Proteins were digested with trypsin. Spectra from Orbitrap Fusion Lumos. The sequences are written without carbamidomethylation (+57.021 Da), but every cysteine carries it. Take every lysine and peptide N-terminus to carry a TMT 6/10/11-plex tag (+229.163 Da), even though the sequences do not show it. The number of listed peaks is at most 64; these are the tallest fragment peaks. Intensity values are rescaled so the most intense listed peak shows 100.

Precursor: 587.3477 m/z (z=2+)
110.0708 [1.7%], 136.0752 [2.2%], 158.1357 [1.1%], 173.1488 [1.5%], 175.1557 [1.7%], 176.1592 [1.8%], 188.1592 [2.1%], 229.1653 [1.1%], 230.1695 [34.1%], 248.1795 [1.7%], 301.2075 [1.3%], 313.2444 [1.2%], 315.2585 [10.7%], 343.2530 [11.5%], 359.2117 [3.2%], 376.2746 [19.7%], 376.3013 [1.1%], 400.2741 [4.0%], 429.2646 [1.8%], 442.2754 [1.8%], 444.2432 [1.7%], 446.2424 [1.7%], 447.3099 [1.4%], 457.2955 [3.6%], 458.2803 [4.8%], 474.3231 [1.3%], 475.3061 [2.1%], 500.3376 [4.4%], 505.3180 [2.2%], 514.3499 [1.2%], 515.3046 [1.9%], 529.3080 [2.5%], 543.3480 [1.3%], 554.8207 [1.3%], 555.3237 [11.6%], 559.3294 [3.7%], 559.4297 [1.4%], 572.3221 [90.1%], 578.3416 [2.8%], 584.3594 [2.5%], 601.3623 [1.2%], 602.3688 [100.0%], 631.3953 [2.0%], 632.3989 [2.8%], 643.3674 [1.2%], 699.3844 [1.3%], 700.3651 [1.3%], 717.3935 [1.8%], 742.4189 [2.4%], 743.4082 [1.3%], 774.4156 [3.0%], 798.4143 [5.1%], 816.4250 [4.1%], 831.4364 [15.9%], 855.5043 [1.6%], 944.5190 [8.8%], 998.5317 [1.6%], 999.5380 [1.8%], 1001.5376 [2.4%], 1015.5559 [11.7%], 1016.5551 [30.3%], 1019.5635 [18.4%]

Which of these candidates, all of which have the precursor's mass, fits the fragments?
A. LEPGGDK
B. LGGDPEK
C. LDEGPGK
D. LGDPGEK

Final answer: B, LGGDPEK.

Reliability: very strong, 99%
Peak labels:
y3 602.3688
b4 572.3221
cleaved tag 230.1695
y1 376.2746
y6 831.4364
b1 343.2530
a1 315.2585
b6 798.4143
b2 400.2741
b3 457.2955
y5 774.4156
precursor-H2O^2 578.3416
y3-H2O 584.3594
y2 505.3180
y4 717.3935
y4-NH3 700.3651
y4-H2O 699.3844